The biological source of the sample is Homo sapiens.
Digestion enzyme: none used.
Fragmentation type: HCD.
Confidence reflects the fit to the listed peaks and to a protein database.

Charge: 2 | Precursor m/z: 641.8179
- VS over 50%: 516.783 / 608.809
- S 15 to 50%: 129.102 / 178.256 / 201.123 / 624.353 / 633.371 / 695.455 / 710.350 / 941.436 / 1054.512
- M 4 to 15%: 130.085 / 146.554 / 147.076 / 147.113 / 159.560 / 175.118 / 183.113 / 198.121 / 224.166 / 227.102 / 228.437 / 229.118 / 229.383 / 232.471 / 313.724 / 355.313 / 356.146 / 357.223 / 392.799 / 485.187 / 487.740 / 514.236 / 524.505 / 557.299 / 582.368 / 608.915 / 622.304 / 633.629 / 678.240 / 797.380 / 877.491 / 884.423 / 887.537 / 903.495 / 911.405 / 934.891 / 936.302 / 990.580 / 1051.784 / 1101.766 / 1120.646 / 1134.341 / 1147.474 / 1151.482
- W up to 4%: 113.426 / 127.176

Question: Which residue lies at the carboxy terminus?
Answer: Arginine, i.e. R.

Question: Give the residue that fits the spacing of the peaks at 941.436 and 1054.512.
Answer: gap=113.076; residue=leucine or isoleucine (L/I); residue mass=113.084

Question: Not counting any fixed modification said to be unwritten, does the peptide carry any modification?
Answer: The answer is no.

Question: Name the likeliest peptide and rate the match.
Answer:
- EVLGSSPYTSSR, very strong, 99%

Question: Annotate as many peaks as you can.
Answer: 175.118 [y1], 201.123 [a2], 229.118 [b2], 710.350 [y6], 797.380 [y7], 884.423 [y8], 941.436 [y9], 1054.512 [y10]

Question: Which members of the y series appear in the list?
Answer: y1, y6, y7, y8, y9 and y10.

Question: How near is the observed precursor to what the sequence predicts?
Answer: With a calculated m/z of 641.8173, the error comes to +0.9 ppm.